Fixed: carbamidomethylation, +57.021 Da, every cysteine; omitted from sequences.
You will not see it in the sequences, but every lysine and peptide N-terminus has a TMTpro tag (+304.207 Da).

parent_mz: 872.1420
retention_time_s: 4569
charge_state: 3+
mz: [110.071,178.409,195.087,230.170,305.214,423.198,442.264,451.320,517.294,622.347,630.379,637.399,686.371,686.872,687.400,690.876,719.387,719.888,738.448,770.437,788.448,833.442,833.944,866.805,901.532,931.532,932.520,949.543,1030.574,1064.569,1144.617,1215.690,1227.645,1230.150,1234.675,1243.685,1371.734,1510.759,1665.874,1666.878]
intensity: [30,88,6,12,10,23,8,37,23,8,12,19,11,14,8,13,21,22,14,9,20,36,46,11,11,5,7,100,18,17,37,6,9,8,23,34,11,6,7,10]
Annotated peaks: y1 451.320, y2 637.399, y3 738.448, y5 949.543, y6 1064.569, y8 1234.675, y9 1371.734, y9(2+) 686.371, b2 517.294, b3 630.379, b4 687.400, b5 788.448, b6 901.532, b7 1030.574, b8 1144.617, b9 1243.685, b10(2+) 690.876, b11(2+) 719.387, b13 1665.874, b13(2+) 833.442, y5-H2O 931.532, y5-NH3 932.520, b5-H2O 770.437, a9 1215.690, int(HG) 195.087, int(HGLD) 423.198, imm(H) 110.071, intact tag 305.214, y9(2+)+i 686.872, b11(2+)+i 719.888, b13(2+)+i 833.944, b13+i 1666.878
Peptide: PDLGTLENVHGLDPNTWK
Posterior probability: 99%
Monoisotopic mass: 2613.4048 Da | Bonds covered: 15 of 17 | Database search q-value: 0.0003 | Protein: Phosphatidylinositol transfer protein beta isoform (PITPNB, P48739) | Observed mass: 2613.404 Da | Residues the ladder does not order: P1-D2, P14-N15

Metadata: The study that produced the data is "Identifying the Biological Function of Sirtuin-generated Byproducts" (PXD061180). The analysed material came from Homo sapiens. Conditions of this sample: strain: HCT116; material: cell lysate; extract: soluble fraction after 48-58 °C heat gradient; multiplexed treatments: water control, O-acetyl-ADP-ribose, ADP-ribose, nicotinamide, NAD, AMP (1 mM each). Digestion: trypsin. Acquired on Orbitrap Fusion Lumos with HCD.